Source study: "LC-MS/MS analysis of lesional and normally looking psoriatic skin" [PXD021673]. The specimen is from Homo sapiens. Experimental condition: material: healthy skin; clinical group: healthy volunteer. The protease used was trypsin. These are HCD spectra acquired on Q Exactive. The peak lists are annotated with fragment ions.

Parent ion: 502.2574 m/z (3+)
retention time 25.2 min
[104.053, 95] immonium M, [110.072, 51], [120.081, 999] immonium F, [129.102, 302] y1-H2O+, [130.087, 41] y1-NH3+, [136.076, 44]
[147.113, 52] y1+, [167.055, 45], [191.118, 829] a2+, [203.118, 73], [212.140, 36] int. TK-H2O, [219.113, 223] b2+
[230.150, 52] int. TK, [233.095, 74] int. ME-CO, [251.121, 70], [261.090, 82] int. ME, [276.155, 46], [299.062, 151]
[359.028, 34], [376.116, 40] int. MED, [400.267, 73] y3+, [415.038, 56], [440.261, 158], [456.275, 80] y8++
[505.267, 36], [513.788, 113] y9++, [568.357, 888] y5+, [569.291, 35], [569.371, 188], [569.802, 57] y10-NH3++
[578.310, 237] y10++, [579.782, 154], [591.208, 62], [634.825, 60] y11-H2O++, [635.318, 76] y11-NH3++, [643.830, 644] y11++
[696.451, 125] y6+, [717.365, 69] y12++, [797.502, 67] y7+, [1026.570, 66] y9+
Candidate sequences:
  AFMEDNTKPAPRK, firm, 99%
Modifications: none; Formula: C65H105N19O20S; Calculated monoisotopic mass: 1503.7504 Da; Backbone bonds with an ion: 10 of 12; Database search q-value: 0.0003; Source protein: Olfactomedin-like protein 1 (OLFML1, Q6UWY5); Residues: 194-206; Taxon: Homo sapiens; Neutral mass: 1503.750 Da; Order not fixed by the main ion series: P9-A10, P11-R12